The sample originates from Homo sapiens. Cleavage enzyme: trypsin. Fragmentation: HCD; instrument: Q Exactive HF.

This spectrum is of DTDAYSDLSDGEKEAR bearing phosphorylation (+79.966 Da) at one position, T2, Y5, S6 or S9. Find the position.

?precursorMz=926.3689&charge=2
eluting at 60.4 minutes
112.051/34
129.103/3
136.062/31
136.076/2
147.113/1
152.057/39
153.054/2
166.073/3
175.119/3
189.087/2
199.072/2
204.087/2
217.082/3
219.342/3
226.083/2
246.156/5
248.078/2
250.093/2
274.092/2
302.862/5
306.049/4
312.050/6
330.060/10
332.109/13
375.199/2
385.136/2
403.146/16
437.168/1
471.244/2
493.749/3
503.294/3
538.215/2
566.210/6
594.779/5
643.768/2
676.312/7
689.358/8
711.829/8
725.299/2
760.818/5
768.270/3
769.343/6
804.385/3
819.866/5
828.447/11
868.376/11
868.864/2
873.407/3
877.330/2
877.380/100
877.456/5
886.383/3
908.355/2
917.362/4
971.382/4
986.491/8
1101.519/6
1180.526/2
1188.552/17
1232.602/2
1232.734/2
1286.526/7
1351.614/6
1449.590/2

The modification lies on S9, hence DTDAYSDLS(+79.97)DGEKEAR. b7 at 768.270 and y8 at 971.382 can be matched with the modification on S9, but not with it on S6. b5 at 566.210, y8 at 971.382 and y11 at 1286.526 will fit S9 but will not fit Y5. For b3 at 332.109, b4 at 403.146 and y11 at 1286.526, S9 gives a match and placement on T2 gives none.

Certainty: near certain
Ions assigned:
136.08	imm. Y
175.12	y1
189.09	a2
199.07	b2-H2O
217.08	b2
246.16	y2
332.11	b3
375.20	y3
385.14	b4-H2O
403.15	b4
437.17	DAYS internal
493.75	y9-H3PO4²⁺
503.29	y4
538.22	a5
566.21	b5
594.78	y11-H3PO4²⁺
643.77	y11²⁺
676.31	y12-H3PO4²⁺
689.36	y6
711.83	y13-H3PO4²⁺
725.30	y12²⁺
760.82	y13²⁺
768.27	b7
769.34	y14-H3PO4²⁺
804.39	y7
819.87	y15-H3PO4²⁺
873.41	y8-H3PO4
877.38	p-H3PO4²⁺
917.36	p-H2O²⁺
971.38	y8
986.49	y9-H3PO4
1101.52	y10-H3PO4
1188.55	y11-H3PO4
1286.53	y11
1351.61	y12-H3PO4
1449.59	y12